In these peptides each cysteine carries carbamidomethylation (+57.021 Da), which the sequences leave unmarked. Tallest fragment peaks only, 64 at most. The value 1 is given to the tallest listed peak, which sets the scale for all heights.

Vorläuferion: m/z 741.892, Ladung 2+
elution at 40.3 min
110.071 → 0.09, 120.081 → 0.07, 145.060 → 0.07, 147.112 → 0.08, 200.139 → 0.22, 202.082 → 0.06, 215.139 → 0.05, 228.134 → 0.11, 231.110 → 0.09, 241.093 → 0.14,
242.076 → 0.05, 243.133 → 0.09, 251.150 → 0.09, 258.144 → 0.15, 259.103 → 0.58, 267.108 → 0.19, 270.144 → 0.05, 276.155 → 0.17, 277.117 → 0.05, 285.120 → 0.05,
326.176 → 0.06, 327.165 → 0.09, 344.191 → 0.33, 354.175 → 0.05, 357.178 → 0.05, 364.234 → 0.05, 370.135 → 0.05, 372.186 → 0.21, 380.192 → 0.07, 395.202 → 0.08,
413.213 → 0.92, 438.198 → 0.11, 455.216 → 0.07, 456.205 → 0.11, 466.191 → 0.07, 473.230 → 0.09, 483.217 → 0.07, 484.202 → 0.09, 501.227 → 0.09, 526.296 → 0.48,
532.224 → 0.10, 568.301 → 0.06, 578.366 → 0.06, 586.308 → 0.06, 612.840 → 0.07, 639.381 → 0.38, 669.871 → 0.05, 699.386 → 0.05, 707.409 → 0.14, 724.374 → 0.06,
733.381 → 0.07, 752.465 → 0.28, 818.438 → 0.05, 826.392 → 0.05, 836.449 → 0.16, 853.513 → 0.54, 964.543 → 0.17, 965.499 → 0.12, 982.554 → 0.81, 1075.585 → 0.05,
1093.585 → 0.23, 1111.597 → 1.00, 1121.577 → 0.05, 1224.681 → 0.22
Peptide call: GSNLEETLLLHEK - 99%
PTMs: none; Backbone bonds with an ion: 11 of 12; Precursor neutral mass: 1481.769 Da; Order not shown by the fragments: G1-S2
Fragment assignments: imm H 110.071; b2 145.060; y1 147.112; NL-CO internal 200.139; SN internal 202.082; TL internal 215.139; NL internal 228.134; a3 231.110; b3-H2O 241.093; b3-NH3 242.076; LE internal 243.133; LH internal 251.150; y2-H2O 258.144; b3 259.103; HE internal 267.108; y2 276.155; a4 344.191; b4-H2O 354.175; NLE internal 357.178; LLH internal 364.234; b4 372.186; LHE internal 380.192; y3-H2O 395.202; y3 413.213; a5 473.230; b5-H2O 483.217; b5-NH3 484.202; b5 501.227; y4 526.296; y10^2+ 612.840; y5 639.381; y11^2+ 669.871; parent-NH3^2+ 733.381; y6 752.465; b8-H2O 826.392; y7 853.513; y8-H2O 964.543; y8 982.554; y9-H2O 1093.585; y9 1111.597; y10 1224.681

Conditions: The sample: run type: standard. Fragmentation = HCD. Origin: chemical peptide synthesis.